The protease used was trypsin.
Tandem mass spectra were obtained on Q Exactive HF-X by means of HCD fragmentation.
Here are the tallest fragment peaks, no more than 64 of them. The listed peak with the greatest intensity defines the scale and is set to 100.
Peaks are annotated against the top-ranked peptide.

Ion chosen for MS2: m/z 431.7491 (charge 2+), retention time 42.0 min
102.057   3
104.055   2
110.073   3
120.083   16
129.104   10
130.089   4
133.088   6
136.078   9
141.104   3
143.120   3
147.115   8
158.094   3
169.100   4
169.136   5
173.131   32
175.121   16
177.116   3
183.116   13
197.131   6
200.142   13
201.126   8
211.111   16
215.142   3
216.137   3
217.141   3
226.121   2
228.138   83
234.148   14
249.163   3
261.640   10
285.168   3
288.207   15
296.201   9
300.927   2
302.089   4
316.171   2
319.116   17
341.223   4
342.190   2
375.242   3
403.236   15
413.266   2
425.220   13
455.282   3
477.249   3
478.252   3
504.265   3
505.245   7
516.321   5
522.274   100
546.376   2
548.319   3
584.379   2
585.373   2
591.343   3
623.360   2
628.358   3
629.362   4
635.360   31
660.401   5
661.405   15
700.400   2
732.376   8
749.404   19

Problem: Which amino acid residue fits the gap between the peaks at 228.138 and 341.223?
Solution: Delta = 113.085; match: leucine or isoleucine (L/I) (residue mass 113.084).

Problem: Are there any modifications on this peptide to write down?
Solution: Negative.

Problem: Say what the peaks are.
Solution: 175.121: y1 +R | 425.220: y3 +SY | 522.274: y4 +P | 261.640: y4^2 | 635.360: y5 +L | 749.404: y6 +N | 228.138: b2 +LN | 341.223: b3 +L | 158.094: y1-NH3 | 504.265: y4-H2O | 505.245: y4-NH3 | 732.376: y6-NH3 | 211.111: b2-NH3 | 200.142: a2 | 136.078: Imm-Y

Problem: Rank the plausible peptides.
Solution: LNLPSYR (confidence 98%)

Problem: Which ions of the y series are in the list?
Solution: y1, y3, y4, y5 and y6.